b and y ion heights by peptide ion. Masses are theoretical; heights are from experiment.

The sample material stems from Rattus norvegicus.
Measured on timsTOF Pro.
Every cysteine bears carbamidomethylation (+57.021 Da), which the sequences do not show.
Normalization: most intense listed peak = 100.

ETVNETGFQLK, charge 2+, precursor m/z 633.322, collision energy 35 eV
231.098	45 (b2),
260.197	78 (y2),
330.166	42 (b3),
388.255	73 (y3),
444.209	20 (b4),
535.324	100 (y4),
573.251	41 (b5),
592.345	38 (y5),
674.299	48 (b6),
693.393	74 (y6),
822.436	77 (y7),
936.479	46 (y8),
1035.547	59 (y9),
1136.595	29 (y10)

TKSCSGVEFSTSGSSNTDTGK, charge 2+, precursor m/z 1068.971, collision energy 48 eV
477.213	100 (b4),
521.257	61 (y5),
564.245	84 (b5),
720.334	99 (b7),
722.332	48 (y7),
809.364	63 (y8),
849.377	61 (b8),
866.385	43 (y9),
996.445	51 (b9),
1054.465	25 (y11),
1141.497	52 (y12),
1271.557	97 (b12),
1288.565	31 (y13),
1616.686	12 (b16)

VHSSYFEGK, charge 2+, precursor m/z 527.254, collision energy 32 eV
237.135	47 (b2),
324.167	66 (b3),
480.245	65 (y4),
574.262	44 (b5),
643.309	57 (y5),
721.330	62 (b6),
817.373	100 (y7),
907.394	68 (b8),
954.432	19 (y8)

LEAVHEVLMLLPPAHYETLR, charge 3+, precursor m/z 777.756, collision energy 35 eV
314.171	33 (b3),
409.711	71 (y6++),
493.756	50 (y8++),
511.771	36 (b9++),
518.293	29 (y4),
542.283	100 (y9++),
568.313	52 (b10++),
598.825	69 (y10++),
624.855	45 (b11++),
679.341	43 (b6),
681.357	54 (y5),
757.426	22 (b14++),
777.429	75 (y13++),
778.409	31 (b7),
818.416	50 (y6),
826.963	55 (y14++),
889.453	16 (y7),
891.485	33 (y15++),
891.493	43 (b8),
960.014	60 (y16++),
986.505	35 (y8),
1022.532	32 (b18++),
1022.534	32 (b9),
1083.558	32 (y9),
1135.618	42 (b10),
1248.702	19 (b11)

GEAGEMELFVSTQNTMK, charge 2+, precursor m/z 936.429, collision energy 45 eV
444.173	33 (b5),
493.244	100 (y4),
575.213	37 (b6),
621.302	37 (y5),
704.256	52 (b7),
722.350	54 (y6),
809.382	66 (y7),
817.340	45 (b8),
908.451	55 (y8),
964.408	84 (b9),
1055.519	23 (y9),
1063.476	20 (b10),
1168.603	42 (y10),
1297.646	19 (y11),
1685.787	9 (y15)

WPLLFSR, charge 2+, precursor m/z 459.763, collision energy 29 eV
284.139	25 (b2),
397.223	19 (b3),
409.219	14 (y3),
522.303	100 (y4),
635.388	51 (y5),
732.440	87 (y6)

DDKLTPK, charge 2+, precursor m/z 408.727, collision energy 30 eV
244.166	90 (y2),
345.213	100 (y3),
359.156	64 (b3),
458.297	38 (y4),
472.240	14 (b4),
573.288	99 (b5),
586.392	51 (y5),
670.341	15 (b6),
701.419	34 (y6)

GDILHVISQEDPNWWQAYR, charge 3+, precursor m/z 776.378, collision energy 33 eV
338.182	81 (y2),
362.182	91 (y5++),
409.219	41 (y3),
455.222	22 (y6++),
536.283	31 (b5),
537.278	74 (y4),
546.788	54 (b10++),
560.770	60 (y8++),
604.301	77 (b11++),
618.283	57 (y9++),
635.351	73 (b6),
652.828	56 (b12++),
709.849	25 (b13++),
723.357	100 (y5),
746.834	25 (y11++),
748.435	47 (b7),
790.350	35 (y12++),
802.889	37 (b14++),
835.467	48 (b8),
895.928	17 (b15++),
909.437	34 (y6),
959.958	48 (b16++),
963.526	35 (b9),
1023.480	5 (y7),
1120.532	38 (y8),
1207.595	22 (b11),
1364.602	43 (y10),
1418.691	32 (b13)

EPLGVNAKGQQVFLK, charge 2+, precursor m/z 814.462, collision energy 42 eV
227.103	56 (b2),
397.208	61 (b4),
407.265	100 (y3),
496.277	33 (b5),
506.334	89 (y4),
610.320	82 (b6),
634.392	53 (y5),
681.357	17 (b7),
809.452	53 (b8),
819.472	63 (y7),
947.567	40 (y8),
1018.604	21 (y9),
1122.590	33 (b11),
1132.647	47 (y10),
1231.716	37 (y11),
1288.737	47 (y12)

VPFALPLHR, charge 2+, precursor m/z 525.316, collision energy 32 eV
522.315	47 (y4),
635.399	55 (y5),
706.436	54 (y6),
853.504	100 (y7),
950.557	45 (y8)

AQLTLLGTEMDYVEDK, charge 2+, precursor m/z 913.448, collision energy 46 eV
200.103	45 (b2),
262.140	21 (y2),
313.187	46 (b3),
391.182	22 (y3),
414.235	100 (b4),
490.251	69 (y4),
527.319	54 (b5),
640.403	30 (b6),
653.314	37 (y5),
697.424	49 (b7),
768.341	37 (y6),
798.472	43 (b8),
899.382	69 (y7),
927.515	37 (b9),
1028.424	27 (y8),
1129.472	30 (y9),
1186.493	20 (y10),
1299.577	29 (y11),
1412.661	33 (y12),
1626.793	20 (y14)